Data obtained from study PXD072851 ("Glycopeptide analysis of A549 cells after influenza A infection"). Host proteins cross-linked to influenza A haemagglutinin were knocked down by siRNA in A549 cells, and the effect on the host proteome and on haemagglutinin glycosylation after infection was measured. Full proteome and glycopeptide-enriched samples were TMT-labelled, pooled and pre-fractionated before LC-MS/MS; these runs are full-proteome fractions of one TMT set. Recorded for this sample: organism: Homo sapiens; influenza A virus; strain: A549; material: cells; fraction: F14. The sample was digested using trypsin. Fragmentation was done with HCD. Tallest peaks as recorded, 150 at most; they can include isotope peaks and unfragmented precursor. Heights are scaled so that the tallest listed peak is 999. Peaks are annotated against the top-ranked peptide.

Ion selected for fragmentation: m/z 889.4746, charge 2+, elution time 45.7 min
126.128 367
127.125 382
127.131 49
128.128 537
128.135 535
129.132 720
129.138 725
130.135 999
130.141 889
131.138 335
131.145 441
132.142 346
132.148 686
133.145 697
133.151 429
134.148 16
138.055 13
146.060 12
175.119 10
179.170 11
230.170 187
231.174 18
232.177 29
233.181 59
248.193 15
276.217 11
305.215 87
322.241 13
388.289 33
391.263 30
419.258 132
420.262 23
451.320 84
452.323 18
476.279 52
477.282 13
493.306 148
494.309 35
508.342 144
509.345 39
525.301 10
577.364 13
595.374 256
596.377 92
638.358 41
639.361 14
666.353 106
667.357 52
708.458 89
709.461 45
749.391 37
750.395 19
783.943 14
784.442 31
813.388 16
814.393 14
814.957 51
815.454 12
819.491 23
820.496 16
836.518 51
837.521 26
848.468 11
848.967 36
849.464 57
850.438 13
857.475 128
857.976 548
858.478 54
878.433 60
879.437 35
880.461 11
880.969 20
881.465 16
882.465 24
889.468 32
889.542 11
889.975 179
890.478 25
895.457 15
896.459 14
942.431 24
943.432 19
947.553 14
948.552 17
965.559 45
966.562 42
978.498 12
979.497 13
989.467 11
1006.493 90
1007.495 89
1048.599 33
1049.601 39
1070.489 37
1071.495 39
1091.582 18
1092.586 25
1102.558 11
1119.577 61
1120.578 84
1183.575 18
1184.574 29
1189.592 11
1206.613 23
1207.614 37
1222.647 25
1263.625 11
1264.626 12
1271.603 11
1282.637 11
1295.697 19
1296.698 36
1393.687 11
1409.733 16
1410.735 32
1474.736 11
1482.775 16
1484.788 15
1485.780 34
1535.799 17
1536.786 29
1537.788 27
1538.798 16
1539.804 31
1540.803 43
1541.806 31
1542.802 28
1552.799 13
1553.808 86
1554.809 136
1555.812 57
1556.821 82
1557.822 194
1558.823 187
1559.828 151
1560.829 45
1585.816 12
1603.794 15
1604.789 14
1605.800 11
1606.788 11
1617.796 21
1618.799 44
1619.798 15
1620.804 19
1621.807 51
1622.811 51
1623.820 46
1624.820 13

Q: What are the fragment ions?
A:
- 451.320: y1 +K(+304.21)
- 508.342: y2 +G
- 595.374: y3 +S
- 708.458: y4 +I
- 836.518: y5 +Q
- 965.559: y6 +E
- 419.258: b1 +(+304.21)-N
- 476.279: b2 +G
- 666.353: b3 +W(+3.99)
- 813.388: b4 +M(+15.99)
- 942.431: b5 +E
- 1070.489: b6 +Q
- 1183.575: b7 +I
- 577.364: y3-H2O
- 819.491: y5-NH3
- 947.553: y6-H2O
- 1048.599: y7-CH4SO
- 1295.697: y9-CH4SO
- 749.391: b4-CH4SO
- 878.433: b5-CH4SO
- 1006.493: b6-CH4SO
- 1119.577: b7-CH4SO
- 1206.613: b8-CH4SO
- 1263.625: b9-CH4SO
- 391.263: a1
- 638.358: a3
- 857.475: p-CH4SO 2+
- 880.461: p-H2O 2+
- 880.969: p-NH3 2+
- 305.215: cleaved tag
- 126.128: reporter ion
- 127.125: reporter ion
- 127.131: reporter ion
- 128.128: reporter ion
- 128.135: reporter ion
- 129.132: reporter ion
- 129.138: reporter ion
- 130.135: reporter ion
- 130.141: reporter ion
- 131.138: reporter ion
- 131.145: reporter ion
- 132.142: reporter ion
- 132.148: reporter ion
- 133.145: reporter ion
- 133.151: reporter ion
- 134.148: reporter ion
- 420.262: b1 isotope
- 452.323: y1 isotope
- 477.282: b2 isotope
- 509.345: y2 isotope
- 596.377: y3 isotope
- 639.361: a3 isotope
- 667.357: b3 isotope
- 709.461: y4 isotope
- 750.395: b4-CH4SO isotope
- 814.393: b4 isotope
- 820.496: y5-NH3 isotope
- 837.521: y5 isotope
- 879.437: b5-CH4SO isotope
- 881.465: p-NH3 2+ isotope
- 943.432: b5 isotope
- 948.552: y6-H2O isotope
- 966.562: y6 isotope
- 1007.495: b6-CH4SO isotope
- 1049.601: y7-CH4SO isotope
- 1071.495: b6 isotope
- 1120.578: b7-CH4SO isotope
- 1264.626: b9-CH4SO isotope

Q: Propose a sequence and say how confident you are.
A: (+304.21)-NGW(+3.99)M(+15.99)EQISGK(+304.21) 90%

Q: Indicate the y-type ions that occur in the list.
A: y1, y2, y3, y4, y5 and y6.

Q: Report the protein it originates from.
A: Heterochromatin protein 1-binding protein 3 (HP1BP3, Q5SSJ5, Homo sapiens), residues 394 to 403.

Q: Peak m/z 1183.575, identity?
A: m/z 1183.575 is due to b7, that is, the first 7 residues (NGWMEQI), charge 1+.

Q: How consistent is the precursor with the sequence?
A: The calculated m/z is 889.4736, so the error is +1.2 ppm.